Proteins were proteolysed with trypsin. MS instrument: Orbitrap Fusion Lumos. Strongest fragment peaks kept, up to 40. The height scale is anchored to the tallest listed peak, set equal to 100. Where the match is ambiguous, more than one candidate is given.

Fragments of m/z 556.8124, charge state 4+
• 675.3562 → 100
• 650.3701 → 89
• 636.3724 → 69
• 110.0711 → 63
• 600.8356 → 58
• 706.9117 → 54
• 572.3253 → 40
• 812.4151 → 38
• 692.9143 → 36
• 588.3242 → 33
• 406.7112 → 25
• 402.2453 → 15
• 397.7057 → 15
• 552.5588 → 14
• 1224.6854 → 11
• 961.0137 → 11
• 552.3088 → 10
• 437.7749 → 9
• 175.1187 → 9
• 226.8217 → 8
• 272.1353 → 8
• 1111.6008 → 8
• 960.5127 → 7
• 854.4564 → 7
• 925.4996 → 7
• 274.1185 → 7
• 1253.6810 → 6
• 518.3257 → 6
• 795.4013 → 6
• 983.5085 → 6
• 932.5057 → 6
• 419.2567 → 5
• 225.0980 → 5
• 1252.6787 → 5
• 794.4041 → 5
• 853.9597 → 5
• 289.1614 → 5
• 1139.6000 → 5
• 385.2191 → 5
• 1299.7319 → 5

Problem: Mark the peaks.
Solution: y1 (175.12) | y2 (289.16) | y3 (402.25) | y4 (588.32) | y5 (675.36) | y6 (812.42) | y6++ (406.71) | y7 (925.50) | y15++ (853.96) | b2 (419.26) | b3 (518.33) | b6++ (437.77) | b9++ (572.33) | b10++ (600.84) | b11 (1299.73) | b11++ (650.37) | b12++ (706.91) | y2-NH3 (272.14) | y3-NH3 (385.22) | y6-H2O (794.40) | y6-H2O++ (397.71) | prec-H2O++++ (552.31) | prec-NH3++++ (552.56) | int. HS (225.10) | int. SW (274.12) | imm(H) (110.07) | y15++ isotope (854.46)

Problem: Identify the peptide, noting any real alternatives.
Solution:
1) [+304.2071]-GGVSLRPGDGVIHSWLNR (high)

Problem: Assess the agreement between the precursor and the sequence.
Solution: The expected m/z is 556.8122, making the error +0.3 ppm.

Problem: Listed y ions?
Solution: y1, y2, y3, y4, y5, y6, y7 and y15.

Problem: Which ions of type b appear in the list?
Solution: b2, b3, b6, b9, b10, b11 and b12.

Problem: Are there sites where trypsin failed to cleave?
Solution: None were missed.